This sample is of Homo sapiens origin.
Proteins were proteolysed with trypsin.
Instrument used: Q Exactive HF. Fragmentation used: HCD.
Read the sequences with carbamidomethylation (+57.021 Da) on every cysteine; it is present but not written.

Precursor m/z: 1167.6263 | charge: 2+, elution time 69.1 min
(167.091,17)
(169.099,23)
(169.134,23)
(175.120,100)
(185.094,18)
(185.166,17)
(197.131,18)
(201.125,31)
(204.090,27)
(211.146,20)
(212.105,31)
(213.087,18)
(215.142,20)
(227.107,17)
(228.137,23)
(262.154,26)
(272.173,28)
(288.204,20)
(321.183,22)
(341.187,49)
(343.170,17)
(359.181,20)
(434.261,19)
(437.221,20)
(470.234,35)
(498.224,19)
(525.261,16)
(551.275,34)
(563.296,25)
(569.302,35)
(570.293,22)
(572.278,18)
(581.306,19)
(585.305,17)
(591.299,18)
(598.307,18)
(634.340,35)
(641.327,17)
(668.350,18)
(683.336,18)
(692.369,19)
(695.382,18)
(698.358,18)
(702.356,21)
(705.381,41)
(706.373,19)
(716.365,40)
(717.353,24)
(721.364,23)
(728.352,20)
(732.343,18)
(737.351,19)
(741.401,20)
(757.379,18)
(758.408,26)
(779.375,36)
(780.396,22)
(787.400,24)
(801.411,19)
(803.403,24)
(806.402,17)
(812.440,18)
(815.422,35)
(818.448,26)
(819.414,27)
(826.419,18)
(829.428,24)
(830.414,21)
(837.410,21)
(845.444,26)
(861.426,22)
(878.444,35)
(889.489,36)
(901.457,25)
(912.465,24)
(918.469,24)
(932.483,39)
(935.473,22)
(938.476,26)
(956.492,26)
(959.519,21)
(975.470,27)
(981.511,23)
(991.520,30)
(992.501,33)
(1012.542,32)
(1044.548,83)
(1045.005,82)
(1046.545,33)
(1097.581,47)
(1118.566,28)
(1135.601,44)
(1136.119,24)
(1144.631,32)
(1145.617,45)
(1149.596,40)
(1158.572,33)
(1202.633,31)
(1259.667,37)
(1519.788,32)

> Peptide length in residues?
Its length is 22 residues.

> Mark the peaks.
321.183 (y3); 434.261 (y4); 563.296 (y5); 634.340 (y6); 705.381 (y7); 818.448 (y8); 889.489 (y9); 1259.667 (y13); 1519.788 (y15); 1044.548 (y20^2); 716.365 (b6); 815.422 (b7); 801.411 (y16-17^2); 1012.542 (y20-64^2); 569.302 (b5-18); 570.293 (b5-17); 698.358 (b6-18)

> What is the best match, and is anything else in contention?
VFPDKEVM[+15.9949]LDAALALAAEISSK
Chance of being right: 99%

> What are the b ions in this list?
b6 and b7.

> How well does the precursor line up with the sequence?
Calculated m/z 1167.6167 implies an error of +8.2 ppm.